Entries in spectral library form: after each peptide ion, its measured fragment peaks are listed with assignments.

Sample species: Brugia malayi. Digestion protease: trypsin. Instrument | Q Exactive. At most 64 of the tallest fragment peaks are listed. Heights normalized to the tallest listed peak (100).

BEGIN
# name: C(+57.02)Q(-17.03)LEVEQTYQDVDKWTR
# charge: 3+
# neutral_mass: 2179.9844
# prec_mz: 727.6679
mz, intensity, Annotation
101.071, 17, imm(Q)
102.055, 31, imm(E)
110.071, 13, 
120.080, 11, 
129.065, 25, 
129.102, 38, 
130.086, 9, 
136.075, 42, imm(Y)
147.076, 7, 
158.091, 8, y1-NH3
159.091, 9, imm(W)
161.037, 11, 
167.081, 7, 
175.118, 29, y1
181.096, 7, 
183.112, 15, 
197.127, 7, 
199.053, 20, 
201.123, 25, EV-CO internal
207.112, 8, 
212.102, 11, QT-H2O internal
215.084, 13, 
215.138, 10, LE-CO internal
227.048, 16, 
229.117, 11, EV internal
230.112, 7, QT internal
237.122, 15, 
240.097, 14, EQ-H2O internal
243.133, 29, LE internal
244.074, 23, a2
244.092, 8, QD internal
244.127, 7, DK internal
258.107, 11, EQ internal
272.069, 100, b2
276.165, 10, y2
292.128, 7, YQ internal
301.129, 15, 
323.134, 9, 
340.130, 10, 
357.157, 32, a3
385.153, 60, b3
414.211, 7, 
462.242, 10, y3
497.170, 7, b4-NH3
514.195, 29, b4
590.338, 36, y4
656.316, 11, y10^2
705.366, 18, y5
711.835, 9, y11-NH3^2
720.344, 19, y11^2
775.859, 13, y12-H2O^2
784.867, 51, y12^2
785.369, 61, y12^2 isotope
804.434, 17, y6
834.401, 53, y13^2
864.100, 8, 
889.914, 10, y14-H2O^2
898.922, 23, y14^2
919.456, 16, y7
955.465, 8, y15^2
1030.493, 9, y8-NH3
1047.518, 20, y8
1210.586, 16, y9
1311.615, 13, 
END
Chance of being right: 90%

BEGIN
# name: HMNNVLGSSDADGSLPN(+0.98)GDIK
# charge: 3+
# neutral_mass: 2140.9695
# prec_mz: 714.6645
mz, intensity, Annotation
101.071, 6, 
110.071, 59, imm(H)
120.080, 8, 
129.065, 7, 
129.102, 25, y1-H2O
130.085, 16, y1-NH3
145.060, 13, GS internal
147.112, 28, y1
155.081, 7, 
157.060, 7, 
159.076, 8, DA-CO internal
167.080, 5, 
173.055, 10, DG internal
175.118, 6, 
187.070, 8, DA internal
193.107, 17, 
201.122, 8, SL internal
203.065, 8, SD internal
241.110, 5, a2
242.075, 8, DGS-H2O internal
260.086, 5, DGS internal
260.195, 25, y2
269.105, 20, b2
272.086, 9, 
288.081, 19, N(+0.98)GD internal
298.632, 12, b5^2
311.132, 9, 
322.664, 7, y6^2
327.164, 5, 
328.159, 5, NNV internal
329.107, 9, 
347.117, 10, GSSD internal
365.137, 14, b3-H2O
367.122, 5, 
383.149, 7, b3
383.684, 5, b7^2
385.132, 61, PN(+0.98)GD internal
401.161, 5, N(+0.98)GDI internal
432.242, 17, y4
470.221, 11, 
497.189, 36, b4
498.218, 6, PN(+0.98)GDI internal
516.226, 6, 
528.224, 5, b10^2
547.269, 22, y5
564.244, 5, 
568.261, 11, a5
596.256, 45, b5
626.310, 13, y6-H2O
644.320, 100, y6
684.281, 8, b14-H2O^2
706.357, 5, 
708.990, 5, 
709.340, 31, b6
757.402, 9, y7
766.358, 9, b7
844.437, 6, y8
853.391, 5, b8
901.456, 12, y9
1016.476, 7, y10
1018.485, 5, 
1055.448, 11, b10
1087.523, 5, y11
1367.547, 10, b14-H2O
END
Chance of being right: 99%

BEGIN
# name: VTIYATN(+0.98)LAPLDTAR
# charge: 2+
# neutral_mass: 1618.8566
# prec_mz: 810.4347
mz, intensity, Annotation
101.071, 14, 
102.055, 12, 
110.071, 23, 
116.070, 12, 
120.081, 11, 
126.054, 9, 
129.065, 12, 
129.102, 19, 
130.086, 13, 
136.075, 59, imm(Y)
138.054, 8, 
141.102, 9, AP-CO internal
147.112, 21, 
155.081, 9, AT-H2O internal
158.092, 12, y1-NH3
169.060, 9, 
169.096, 16, AP internal
171.112, 12, 
173.092, 18, AT internal
173.128, 18, a2
175.118, 43, y1
183.112, 57, b2-H2O
183.149, 16, PL-CO internal
184.072, 12, 
187.143, 26, TI-CO internal
197.128, 21, TI-H2O internal
201.122, 56, b2
207.112, 18, YA-CO internal
211.143, 15, PL internal
215.138, 22, TI internal
217.081, 19, TN(+0.98) internal
229.118, 12, N(+0.98)L internal
229.128, 12, y2-NH3
235.107, 30, YA internal
242.148, 8, 
249.158, 24, IY-CO internal
277.153, 10, IY internal
296.195, 51, b3-H2O
303.176, 10, 
312.154, 15, TN(+0.98)L-H2O internal
326.170, 23, PLD internal
330.164, 23, TN(+0.98)L internal
347.202, 57, y3
378.199, 10, TIY internal
413.499, 9, 
443.248, 13, 
449.271, 10, 
530.294, 9, b5-H2O
548.307, 9, b5
631.344, 10, b6-H2O
672.365, 67, y6
743.400, 77, y7
801.430, 14, precursor-H2O^2
856.484, 75, y8
889.490, 13, 
930.491, 11, b9-H2O
948.499, 10, b9
971.510, 67, y9
1072.558, 100, y10
1075.596, 15, 
1076.585, 12, 
1143.603, 40, y11
1144.591, 17, 
1306.661, 43, y12
END
Chance of being right: 99%